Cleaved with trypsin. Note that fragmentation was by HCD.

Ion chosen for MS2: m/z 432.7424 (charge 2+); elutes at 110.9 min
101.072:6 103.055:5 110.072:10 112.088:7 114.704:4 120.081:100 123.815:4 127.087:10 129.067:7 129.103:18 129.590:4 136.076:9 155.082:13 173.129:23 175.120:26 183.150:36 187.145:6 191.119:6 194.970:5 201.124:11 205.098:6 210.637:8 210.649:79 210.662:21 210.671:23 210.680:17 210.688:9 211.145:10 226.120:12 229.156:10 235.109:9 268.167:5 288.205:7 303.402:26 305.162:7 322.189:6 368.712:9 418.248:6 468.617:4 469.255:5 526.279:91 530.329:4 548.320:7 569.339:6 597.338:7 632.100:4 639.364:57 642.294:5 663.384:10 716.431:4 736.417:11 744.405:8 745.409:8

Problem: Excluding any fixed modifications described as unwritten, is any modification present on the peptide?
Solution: Modifications to report: none.

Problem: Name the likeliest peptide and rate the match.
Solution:
1. AGPLGFFR, probability 99%

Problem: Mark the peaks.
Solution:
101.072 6 a2
103.055 5 ?
110.072 10 ?
112.088 7 imm(R-17)
114.704 4 ?
120.081 100 imm(F)
123.815 4 ?
127.087 10 int(GP-28)
129.067 7 b2
129.103 18 ?
129.590 4 ?
136.076 9 ?
155.082 13 int(GP)
173.129 23 ?
175.120 26 y1
183.150 36 int(PL-28)
187.145 6 ?
191.119 6 ?
194.970 5 ?
201.124 11 ?
205.098 6 int(GF)
210.637 8 ?
210.649 79 ?
210.662 21 ?
210.671 23 ?
210.680 17 ?
210.688 9 ?
211.145 10 int(PL)
226.120 12 b3
229.156 10 ?
235.109 9 ?
268.167 5 int(GPL)
288.205 7 ?
303.402 26 ?
305.162 7 y2-17
322.189 6 y2
368.712 9 y6(2+)
418.248 6 ?
468.617 4 ?
469.255 5 y3
526.279 91 y4
530.329 4 ?
548.320 7 ?
569.339 6 ?
597.338 7 ?
632.100 4 ?
639.364 57 y5
642.294 5 ?
663.384 10 ?
716.431 4 ?
736.417 11 y6
744.405 8 ?
745.409 8 ?

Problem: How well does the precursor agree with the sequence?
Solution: m/z (calc) = 432.7400; error = +5.6 ppm.

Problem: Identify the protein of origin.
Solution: Mitoferrin (mfrn, Q9VAY3), residues 248 to 255.

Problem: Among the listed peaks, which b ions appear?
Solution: b2 and b3.

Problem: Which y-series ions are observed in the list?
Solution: y1, y2, y3, y4, y5 and y6.